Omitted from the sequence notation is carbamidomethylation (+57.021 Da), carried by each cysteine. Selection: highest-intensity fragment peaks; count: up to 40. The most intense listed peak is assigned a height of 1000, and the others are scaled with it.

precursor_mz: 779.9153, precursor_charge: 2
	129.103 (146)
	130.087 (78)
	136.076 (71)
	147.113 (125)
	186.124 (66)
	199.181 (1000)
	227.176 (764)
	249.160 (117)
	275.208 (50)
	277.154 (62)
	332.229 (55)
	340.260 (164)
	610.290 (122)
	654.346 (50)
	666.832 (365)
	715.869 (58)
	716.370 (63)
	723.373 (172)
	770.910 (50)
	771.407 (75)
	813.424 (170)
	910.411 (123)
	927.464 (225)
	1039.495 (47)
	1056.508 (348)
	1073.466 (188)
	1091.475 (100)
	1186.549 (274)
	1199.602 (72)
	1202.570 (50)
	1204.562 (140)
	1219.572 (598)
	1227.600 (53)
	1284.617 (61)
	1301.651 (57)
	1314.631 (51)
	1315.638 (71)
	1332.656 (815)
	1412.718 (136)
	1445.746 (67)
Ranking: not identified
Precursor neutral mass: 1557.816 Da

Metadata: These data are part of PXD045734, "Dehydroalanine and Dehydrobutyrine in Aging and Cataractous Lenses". Taxonomy: Homo sapiens. The sample: material: lens fiber cells; extract: urea-insoluble fraction. Digestion was done with trypsin. Peptides were fragmented with HCD and the spectra were recorded on Q Exactive.